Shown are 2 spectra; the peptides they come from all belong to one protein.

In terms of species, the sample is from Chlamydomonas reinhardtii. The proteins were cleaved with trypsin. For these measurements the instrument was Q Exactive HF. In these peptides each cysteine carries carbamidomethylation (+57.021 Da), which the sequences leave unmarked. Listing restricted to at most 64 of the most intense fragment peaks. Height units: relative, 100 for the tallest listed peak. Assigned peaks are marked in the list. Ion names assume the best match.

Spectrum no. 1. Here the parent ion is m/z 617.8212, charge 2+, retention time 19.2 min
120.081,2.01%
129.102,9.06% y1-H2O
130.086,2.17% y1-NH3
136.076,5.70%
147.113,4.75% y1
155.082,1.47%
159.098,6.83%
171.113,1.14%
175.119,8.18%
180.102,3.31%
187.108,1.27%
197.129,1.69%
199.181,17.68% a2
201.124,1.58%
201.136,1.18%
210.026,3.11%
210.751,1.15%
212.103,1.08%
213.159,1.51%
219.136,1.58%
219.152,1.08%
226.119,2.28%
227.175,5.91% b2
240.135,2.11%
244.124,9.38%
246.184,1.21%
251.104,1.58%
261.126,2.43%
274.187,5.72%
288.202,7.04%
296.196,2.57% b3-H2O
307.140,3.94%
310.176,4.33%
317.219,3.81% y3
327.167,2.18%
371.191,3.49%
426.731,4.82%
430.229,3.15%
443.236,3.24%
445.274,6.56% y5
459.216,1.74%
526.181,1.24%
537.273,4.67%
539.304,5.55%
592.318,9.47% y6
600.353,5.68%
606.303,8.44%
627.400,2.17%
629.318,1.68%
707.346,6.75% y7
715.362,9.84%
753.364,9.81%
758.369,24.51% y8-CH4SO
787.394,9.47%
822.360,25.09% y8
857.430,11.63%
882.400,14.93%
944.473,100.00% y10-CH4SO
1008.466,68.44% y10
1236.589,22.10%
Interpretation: IISVDDM[Oxidation]GAGIK
Chance of being right: 99%
Close rivals: none

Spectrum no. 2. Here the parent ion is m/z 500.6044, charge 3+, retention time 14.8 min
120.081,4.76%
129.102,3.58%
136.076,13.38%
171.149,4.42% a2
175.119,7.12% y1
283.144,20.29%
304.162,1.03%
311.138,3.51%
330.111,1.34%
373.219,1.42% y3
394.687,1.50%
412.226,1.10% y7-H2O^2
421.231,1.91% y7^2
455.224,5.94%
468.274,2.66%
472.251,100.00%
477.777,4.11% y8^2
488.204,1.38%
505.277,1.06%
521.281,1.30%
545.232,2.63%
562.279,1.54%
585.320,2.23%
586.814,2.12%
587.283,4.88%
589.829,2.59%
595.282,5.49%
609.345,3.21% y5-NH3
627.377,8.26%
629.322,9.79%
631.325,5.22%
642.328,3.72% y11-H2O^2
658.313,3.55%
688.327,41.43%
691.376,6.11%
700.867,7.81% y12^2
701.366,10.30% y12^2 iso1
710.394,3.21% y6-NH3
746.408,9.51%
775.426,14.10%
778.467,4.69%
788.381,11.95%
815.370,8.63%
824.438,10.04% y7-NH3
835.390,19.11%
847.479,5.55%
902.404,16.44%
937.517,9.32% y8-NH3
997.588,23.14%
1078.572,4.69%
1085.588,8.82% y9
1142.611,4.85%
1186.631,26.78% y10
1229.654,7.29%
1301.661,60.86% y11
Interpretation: VVDTMINTPRPTR
Chance of being right: 99%
Close rivals: none

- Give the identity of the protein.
  Pyruvate kinase (CHLRE_06g280950v5, A0A2K3DPM5).

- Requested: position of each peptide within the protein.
  VVDTMINTPRPTR (329-341), IISVDDMGAGIK (643-654).

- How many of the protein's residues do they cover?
  They cover 25 of 732 residues (3%).